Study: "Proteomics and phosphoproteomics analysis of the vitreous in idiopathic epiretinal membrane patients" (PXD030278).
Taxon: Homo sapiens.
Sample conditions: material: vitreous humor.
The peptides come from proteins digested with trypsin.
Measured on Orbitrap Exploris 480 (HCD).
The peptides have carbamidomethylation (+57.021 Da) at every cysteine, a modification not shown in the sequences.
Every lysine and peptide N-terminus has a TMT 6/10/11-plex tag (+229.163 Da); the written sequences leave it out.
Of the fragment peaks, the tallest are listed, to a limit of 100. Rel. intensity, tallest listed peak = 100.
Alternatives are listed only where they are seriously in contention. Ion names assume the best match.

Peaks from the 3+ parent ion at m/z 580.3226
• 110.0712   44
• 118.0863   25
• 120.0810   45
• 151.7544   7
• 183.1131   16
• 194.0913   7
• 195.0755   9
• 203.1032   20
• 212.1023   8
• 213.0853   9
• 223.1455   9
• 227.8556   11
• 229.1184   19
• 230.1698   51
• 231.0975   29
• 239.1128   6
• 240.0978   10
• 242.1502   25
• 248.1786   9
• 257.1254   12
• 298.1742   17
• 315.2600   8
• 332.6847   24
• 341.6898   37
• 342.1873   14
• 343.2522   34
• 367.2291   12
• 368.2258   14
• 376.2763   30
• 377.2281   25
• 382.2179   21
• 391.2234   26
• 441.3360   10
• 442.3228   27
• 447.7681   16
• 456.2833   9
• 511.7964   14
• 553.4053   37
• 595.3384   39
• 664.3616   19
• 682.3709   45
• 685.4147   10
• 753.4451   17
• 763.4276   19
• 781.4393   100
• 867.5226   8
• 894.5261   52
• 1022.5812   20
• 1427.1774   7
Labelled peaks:
110.07	imm H
118.09	y1
203.10	int. TE-CO
213.09	int. TE-H2O
229.12	y2-H2O
230.17	intact tag
231.10	int. TE
242.15	int. LQ
257.13	int. QQ
298.17	b3^2+
332.68	b4-H2O^2+
341.69	b4^2+
367.23	b1
382.22	b5-H2O^2+
391.22	b5^2+
447.77	b6^2+
511.80	b7^2+
595.34	b3
664.36	b4-H2O
682.37	b4
753.45	a5
763.43	b5-H2O
781.44	b5
894.53	b6
1022.58	b7
Top candidate: HLDSVLQQLQTEV
Match probability: 0.99
Elemental formula: C73[13C]4H128N19[15N]O25 | Precursor error: -0.2 ppm | Explained intensity: 66% | Bonds covered: 7 of 12 | Source protein: Insulin-like growth factor-binding protein 6 (IGFBP6, P24592) | Residues: 166-178 | Measured neutral mass: 1737.946 Da | Termini: one end was not made by the enzyme | Order not fixed by the main ion series: L2-D3, Q8-E12